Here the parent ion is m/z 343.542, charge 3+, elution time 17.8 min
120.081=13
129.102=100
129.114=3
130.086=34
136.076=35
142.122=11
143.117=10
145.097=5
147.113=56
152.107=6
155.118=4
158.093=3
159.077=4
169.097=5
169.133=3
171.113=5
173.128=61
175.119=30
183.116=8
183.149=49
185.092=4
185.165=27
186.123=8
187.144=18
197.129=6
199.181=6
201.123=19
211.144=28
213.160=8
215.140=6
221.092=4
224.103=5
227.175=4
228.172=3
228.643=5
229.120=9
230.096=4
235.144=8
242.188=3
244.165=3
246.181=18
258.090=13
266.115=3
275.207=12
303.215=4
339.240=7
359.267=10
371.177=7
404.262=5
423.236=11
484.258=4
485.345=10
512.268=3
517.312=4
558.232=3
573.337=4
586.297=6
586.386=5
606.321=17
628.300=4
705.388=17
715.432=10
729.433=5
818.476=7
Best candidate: IPLVSDTKR, 99%
Molecular formula: C45H81N13O14; Explained intensity: 20%; Source protein: Peroxiredoxin-1 (PRDX1, P0CB50); Protein positions: 102-110; Species: Gallus gallus; Residues the ladder does not order: I1-P2, S5-D6
Ions assigned: 129.114: imm. R; 158.093: y1-NH3; 175.119: y1; 183.149: a2; 211.144: b2; 303.215: y2; 404.262: y3; 606.321: y5; 705.388: y6; 818.476: y7

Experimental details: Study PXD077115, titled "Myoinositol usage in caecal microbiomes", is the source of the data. The origin of the sample is Gallus gallus. The study asks how gut bacteria of laying hens use myo-inositol, using anaerobic enrichment cultures from ileal and caecal digesta of three hens grown in minimal medium without myo-inositol, with unlabelled myo-inositol or with 13C-labelled myo-inositol. Cultures were sampled over a 36 h time course for metaproteomics with protein stable-isotope probing and 13C-NMR metabolomics. Cleavage enzyme: trypsin. Fragmentation by HCD; spectra measured on Q Exactive HF.